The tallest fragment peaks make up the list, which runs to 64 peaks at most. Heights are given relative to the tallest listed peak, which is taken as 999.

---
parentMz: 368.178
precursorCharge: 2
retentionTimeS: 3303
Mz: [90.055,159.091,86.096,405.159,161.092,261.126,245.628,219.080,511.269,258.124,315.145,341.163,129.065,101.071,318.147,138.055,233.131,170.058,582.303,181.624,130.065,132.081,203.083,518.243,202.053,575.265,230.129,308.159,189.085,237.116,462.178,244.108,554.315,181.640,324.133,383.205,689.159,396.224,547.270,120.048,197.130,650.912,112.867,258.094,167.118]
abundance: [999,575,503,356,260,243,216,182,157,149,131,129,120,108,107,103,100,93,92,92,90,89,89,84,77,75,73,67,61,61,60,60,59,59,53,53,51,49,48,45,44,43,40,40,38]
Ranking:
  WAM(ox)LGAA (very strong, 98%)
Formula: C33H50N8O9S; Calculated monoisotopic mass: 734.3421 Da; Explained intensity: 70%; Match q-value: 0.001; Measured neutral mass: 734.341 Da
Matched peaks:
y1+	90.06
y2+	161.09
b2+	258.12
b3+	405.16
b4+	518.24
b5+	575.27
b3-CH4SO+	341.16
b5-CH4SO+	511.27
b6-CH4SO+	582.30
a2+	230.13
a5+	547.27
GA-CO internal	101.07
GA internal	129.07
AM(ox) internal	219.08
M(ox)L-CO internal	233.13
M(ox)L internal	261.13
M(ox)LG internal	318.15
Imm-L/I	86.10
Imm-W	159.09

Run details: The sample was taken from Arabidopsis thaliana. Experimental condition: genotype: DCS2 overexpression (YFP tag); treatment: immunoprecipitation bait DCS2 (YFP tag). The digestion used trypsin. Fragment spectra were generated by HCD and measured on Orbitrap Fusion.